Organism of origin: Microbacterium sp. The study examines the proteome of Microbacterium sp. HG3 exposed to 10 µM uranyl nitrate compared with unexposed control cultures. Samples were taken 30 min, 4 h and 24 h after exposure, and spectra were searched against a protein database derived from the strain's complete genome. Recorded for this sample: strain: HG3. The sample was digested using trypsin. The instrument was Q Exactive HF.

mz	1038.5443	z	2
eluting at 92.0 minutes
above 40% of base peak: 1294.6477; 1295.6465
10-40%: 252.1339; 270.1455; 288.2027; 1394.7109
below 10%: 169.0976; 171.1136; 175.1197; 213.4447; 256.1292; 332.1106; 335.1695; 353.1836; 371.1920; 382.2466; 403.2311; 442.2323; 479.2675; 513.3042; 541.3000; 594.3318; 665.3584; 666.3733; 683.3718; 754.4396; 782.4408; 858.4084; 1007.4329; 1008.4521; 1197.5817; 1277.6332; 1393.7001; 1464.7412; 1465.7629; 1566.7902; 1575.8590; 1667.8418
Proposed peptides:
- LGAPATTAVPPLEGWPDDLR (0.90)
Modified residues: none | Precursor error: +2.5 ppm | Explained intensity: 77% | Bonds covered: 9 of 19 | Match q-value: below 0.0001 | Neutral mass: 2075.074 Da
Peak annotations: 171.1136 b2, 175.1197 y1, 252.1339 int PAT-H2O, 270.1455 int PAT, 288.2027 y2, 371.1920 int PATT, 403.2311 y3, 442.2323 int PATTA, 541.3000 int PATTAV, 594.3318 b7-H2O, 665.3584 b8-H2O, 683.3718 b8, 782.4408 b9, 858.4084 y7, 1197.5817 y10, 1277.6332 y11-NH3, 1294.6477 y11, 1295.6465 y11+i, 1393.7001 y12, 1464.7412 y13